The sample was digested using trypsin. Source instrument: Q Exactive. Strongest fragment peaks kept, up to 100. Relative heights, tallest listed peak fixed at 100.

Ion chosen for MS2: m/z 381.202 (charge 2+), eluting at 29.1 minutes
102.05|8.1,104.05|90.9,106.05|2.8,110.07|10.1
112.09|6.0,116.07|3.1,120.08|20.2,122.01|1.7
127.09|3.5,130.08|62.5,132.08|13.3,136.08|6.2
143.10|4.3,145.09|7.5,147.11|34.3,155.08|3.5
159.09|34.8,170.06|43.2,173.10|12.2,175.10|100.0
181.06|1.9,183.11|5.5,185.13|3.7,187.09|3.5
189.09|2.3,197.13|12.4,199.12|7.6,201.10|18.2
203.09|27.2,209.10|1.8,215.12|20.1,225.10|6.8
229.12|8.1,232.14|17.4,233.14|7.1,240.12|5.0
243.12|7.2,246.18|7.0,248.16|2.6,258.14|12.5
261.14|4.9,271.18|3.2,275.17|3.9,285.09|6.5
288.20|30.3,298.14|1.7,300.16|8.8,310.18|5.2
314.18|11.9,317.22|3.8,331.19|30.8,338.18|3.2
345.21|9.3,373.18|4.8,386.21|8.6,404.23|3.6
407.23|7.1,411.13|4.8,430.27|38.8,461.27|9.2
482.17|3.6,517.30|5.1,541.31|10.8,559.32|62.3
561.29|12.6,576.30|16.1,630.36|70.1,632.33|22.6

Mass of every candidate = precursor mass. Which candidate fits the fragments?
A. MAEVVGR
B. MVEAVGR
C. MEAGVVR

A fits best. Matched fragment ions of the b and y series: 5 for A, 2 for B and 2 for C.

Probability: 90%
Assignments: 102.05 imm E, 104.05 imm M, 112.09 imm R-NH3, 203.09 b2, 232.14 y2, 300.16 internal AEV, 314.18 y3-NH3, 430.27 y4, 541.31 y5-H2O, 559.32 y5, 630.36 y6